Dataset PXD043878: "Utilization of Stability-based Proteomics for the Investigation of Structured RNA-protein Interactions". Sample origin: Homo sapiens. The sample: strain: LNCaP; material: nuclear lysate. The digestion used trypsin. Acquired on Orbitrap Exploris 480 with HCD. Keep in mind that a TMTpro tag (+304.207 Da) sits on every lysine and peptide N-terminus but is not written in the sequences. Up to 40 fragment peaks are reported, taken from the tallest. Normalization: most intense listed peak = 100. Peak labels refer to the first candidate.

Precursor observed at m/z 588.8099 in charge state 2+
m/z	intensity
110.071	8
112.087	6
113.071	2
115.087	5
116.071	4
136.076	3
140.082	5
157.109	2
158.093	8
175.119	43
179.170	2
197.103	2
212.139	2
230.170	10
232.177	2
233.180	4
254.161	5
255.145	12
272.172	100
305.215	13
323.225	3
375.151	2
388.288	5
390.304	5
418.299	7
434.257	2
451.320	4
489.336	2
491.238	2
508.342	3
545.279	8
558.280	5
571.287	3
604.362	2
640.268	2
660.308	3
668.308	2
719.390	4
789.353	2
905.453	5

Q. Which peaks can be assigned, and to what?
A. y1 at 175.12 | y2 at 272.17 | b1 at 418.30 | b2 at 489.34 | b3 at 604.36 | b4 at 719.39 | b6 at 905.45 | y1-H2O at 157.11 | y1-NH3 at 158.09 | y2-H2O at 254.16 | y2-NH3 at 255.15 | a1 at 390.30 | imm. R-NH3 at 112.09 | cleaved tag at 305.22

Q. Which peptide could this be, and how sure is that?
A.
* IADDADPR - 0.99